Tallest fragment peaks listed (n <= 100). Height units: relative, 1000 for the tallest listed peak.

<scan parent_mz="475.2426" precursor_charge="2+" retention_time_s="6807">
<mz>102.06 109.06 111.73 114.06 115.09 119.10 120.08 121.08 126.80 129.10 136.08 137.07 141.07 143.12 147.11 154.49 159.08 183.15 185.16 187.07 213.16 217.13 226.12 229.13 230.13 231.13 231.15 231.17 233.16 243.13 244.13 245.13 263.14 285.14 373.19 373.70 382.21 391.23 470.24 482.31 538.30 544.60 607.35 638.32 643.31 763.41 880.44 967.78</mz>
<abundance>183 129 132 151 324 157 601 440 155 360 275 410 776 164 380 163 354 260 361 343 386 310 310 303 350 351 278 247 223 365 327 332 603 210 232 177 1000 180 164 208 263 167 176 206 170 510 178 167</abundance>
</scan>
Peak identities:
ion	m/z
y1	147.11
y3	391.23
y4	538.30
y6	763.41
y6(2+)	382.21
b2	187.07
y1-18	129.10
y6-17(2+)	373.70
a2	159.08
internal PQF	373.19
internal PQFP	470.24
Imm-F	120.08
Proposed peptides:
#1 ADPQFPFK, fairly confident
Modifications: none; Formula: C46H64N10O12; Intensity explained: 31%; Backbone bonds with an ion: 4 of 7; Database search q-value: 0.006; From protein: Uncharacterized protein (LOC112288816, A0A2K1JT76)

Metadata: The sample derives from Physcomitrium patens. Recorded for this sample: material: protonema; treatment: high light; time: 1 h; mixed genotypes: wild type background (plastid roGFP2 sensor line) and gr1 knockout. Digestion protease: trypsin. The instrument in this experiment was Q Exactive; ions were fragmented by HCD.